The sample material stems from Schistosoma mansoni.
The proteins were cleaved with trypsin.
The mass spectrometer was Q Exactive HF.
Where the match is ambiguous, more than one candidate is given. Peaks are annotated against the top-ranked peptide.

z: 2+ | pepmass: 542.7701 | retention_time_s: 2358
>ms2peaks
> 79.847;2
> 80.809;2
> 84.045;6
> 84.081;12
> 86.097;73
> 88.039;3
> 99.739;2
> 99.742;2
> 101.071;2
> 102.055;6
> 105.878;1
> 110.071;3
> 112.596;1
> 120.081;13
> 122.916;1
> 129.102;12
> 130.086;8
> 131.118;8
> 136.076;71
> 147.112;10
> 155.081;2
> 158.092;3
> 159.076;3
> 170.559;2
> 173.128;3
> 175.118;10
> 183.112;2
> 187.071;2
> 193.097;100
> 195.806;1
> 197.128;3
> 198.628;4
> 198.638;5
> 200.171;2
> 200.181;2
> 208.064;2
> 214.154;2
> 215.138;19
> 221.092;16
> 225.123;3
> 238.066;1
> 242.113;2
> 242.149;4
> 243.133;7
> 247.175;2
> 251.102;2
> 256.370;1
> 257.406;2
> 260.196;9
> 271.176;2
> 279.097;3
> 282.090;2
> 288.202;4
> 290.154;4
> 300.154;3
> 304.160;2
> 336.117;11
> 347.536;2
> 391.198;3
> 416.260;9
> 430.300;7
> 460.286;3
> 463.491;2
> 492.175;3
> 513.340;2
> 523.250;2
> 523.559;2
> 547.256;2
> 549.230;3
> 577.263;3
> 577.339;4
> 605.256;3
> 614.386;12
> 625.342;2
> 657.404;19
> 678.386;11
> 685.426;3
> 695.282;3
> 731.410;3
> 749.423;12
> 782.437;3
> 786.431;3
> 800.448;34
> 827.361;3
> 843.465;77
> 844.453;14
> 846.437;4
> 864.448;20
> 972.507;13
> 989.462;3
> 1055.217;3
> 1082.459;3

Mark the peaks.
ion	m/z
y1	147.11
y2	260.20
y4	430.30
y5	577.34
y6	678.39
y7	749.42
y8	864.45
b2	221.09
b3	336.12
y1-H2O	129.10
y1-NH3	130.09
y5-CH4SO	513.34
y6-CH4SO	614.39
y7-CH4SO	685.43
y7-H2O	731.41
y8-CH4SO	800.45
y8-H2O	846.44
a2	193.10
int(DA-CO)	159.08
int(DA)	187.07
int(YD-CO)	251.10
int(YD)	279.10
immonium K-NH3	84.08
immonium L/I	86.10
immonium D	88.04
immonium Y	136.08

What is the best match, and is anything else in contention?
* GYDATM[+15.9949]GIIK, probability 99%

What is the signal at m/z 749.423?
Identity of m/z 749.423: y7 - the last 7 residues (ATMGIIK), charge 1+.